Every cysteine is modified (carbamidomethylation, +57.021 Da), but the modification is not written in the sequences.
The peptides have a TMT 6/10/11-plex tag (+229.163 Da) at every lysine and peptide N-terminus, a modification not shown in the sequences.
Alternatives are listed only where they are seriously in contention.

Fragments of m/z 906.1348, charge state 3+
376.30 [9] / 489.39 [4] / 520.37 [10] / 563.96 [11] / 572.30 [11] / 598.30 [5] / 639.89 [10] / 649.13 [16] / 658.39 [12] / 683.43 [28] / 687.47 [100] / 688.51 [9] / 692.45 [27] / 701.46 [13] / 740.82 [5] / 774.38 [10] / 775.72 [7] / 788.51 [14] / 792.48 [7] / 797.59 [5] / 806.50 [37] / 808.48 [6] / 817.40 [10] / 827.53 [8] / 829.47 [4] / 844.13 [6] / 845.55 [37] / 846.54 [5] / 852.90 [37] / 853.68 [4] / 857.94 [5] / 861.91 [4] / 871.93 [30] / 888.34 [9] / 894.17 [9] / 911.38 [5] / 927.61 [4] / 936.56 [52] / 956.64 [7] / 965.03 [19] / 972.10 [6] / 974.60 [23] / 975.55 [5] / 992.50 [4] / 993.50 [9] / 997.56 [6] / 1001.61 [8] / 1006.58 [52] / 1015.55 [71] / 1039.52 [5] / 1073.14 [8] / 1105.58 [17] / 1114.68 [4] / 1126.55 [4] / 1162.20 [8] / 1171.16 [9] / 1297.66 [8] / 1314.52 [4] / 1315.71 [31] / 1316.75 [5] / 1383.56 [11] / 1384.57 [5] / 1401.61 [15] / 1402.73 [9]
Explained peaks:
376.30 → y1
489.39 → y2
520.37 → b7++
563.96 → b8++
572.30 → b3
687.47 → y4
688.51 → y4 isotope
692.45 → b11-H2O++
701.46 → b11++
740.82 → b12-H2O++
774.38 → b5
788.51 → y5
806.50 → b13++
827.53 → y6-H2O
845.55 → y6
846.54 → y6 isotope
871.93 → b14++
911.38 → b6
927.61 → b15-H2O++
936.56 → b15++
965.03 → b16++
972.10 → y16++
974.60 → y7
975.55 → y7 isotope
1006.58 → b17-H2O++
1015.55 → b17++
1039.52 → b7
1073.14 → y18++
1105.58 → y8
1114.68 → b19++
1126.55 → b8
1162.20 → b20-H2O++
1171.16 → b20++
1314.52 → b10
1315.71 → y10
1316.75 → y10 isotope
1401.61 → b11
Call: LNDSDHQSSTSPLMEGTPTIK 0.99
Chemical formula: C109[13C]8H192N28[15N]2O41S; Precursor error: +1.3 ppm; Bonds covered: 14 of 20

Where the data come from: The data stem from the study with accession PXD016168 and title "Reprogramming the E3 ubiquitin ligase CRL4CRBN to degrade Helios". Source species: Homo sapiens. The sample: run type: fraction series; strain: Jurkat; material: cells; health: T-cell acute lymphoblastic leukemia cell line; time: 4 hours; tmt channels: vehicle (DMSO) x3, ALV1 1 µM, ALV2 1 µM; fraction: 4. For digestion, trypsin was used. Mass spectrometer Orbitrap Fusion Lumos, fragmentation CID. Fragment m/z values are accurate only to about 0.5.